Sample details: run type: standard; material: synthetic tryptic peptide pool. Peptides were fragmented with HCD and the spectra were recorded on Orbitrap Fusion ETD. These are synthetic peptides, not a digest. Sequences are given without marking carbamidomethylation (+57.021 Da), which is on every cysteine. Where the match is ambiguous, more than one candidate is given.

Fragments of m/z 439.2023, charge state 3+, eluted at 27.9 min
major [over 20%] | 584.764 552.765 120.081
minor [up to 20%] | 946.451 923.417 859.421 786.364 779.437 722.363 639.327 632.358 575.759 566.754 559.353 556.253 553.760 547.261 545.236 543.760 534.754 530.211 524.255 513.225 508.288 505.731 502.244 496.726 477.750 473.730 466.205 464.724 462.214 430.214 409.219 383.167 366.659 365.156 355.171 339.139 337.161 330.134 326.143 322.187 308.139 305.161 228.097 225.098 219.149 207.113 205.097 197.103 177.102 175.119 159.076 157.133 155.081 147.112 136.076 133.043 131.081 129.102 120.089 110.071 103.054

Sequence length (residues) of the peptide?
It contains 11 residues.

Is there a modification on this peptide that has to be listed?
Yes, it carries oxidation on M6.

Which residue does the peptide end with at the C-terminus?
Arginine, R.

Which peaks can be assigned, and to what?
* 175.119 = y1
* 322.187 = y2
* 409.219 = y3
* 508.288 = y4
* 639.327 = y5
* 786.364 = y6
* 923.417 = y7
* 462.214 = y7^2
* 505.731 = y8^2
* 556.253 = y9^2
* 584.764 = y10^2
* 205.097 = b2
* 339.139 = b6^2
* 305.161 = y2-17
* 722.363 = y6-64
* 859.421 = y7-64
* 430.214 = y7-64^2
* 946.451 = y8-64
* 473.730 = y8-64^2
* 496.726 = y8-18^2
* 524.255 = y9-64^2
* 552.765 = y10-64^2
* 575.759 = y10-18^2
* 330.134 = b6-18^2
* 177.102 = a2
* 131.081 = int. GT-28
* 159.076 = int. GT
* 197.103 = int. SH-28
* 225.098 = int. SH
* 308.139 = int. TSH-18
* 326.143 = int. TSH
* 383.167 = int. GTSH
* 110.071 = imm(H)
* 120.081 = imm(F)

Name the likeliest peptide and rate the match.
FGTSHM(ox)MVSFR
Estimated probability: 98%

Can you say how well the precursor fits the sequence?
By calculation the m/z is 439.2022, which means an error of +0.1 ppm.

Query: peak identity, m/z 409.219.
The annotation at m/z 409.219 is y3, which stands for the last 3 residues (SFR), charge 1+.

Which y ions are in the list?
y1, y2, y3, y4, y5, y6, y7, y8, y9 and y10.

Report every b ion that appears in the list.
b2 and b6.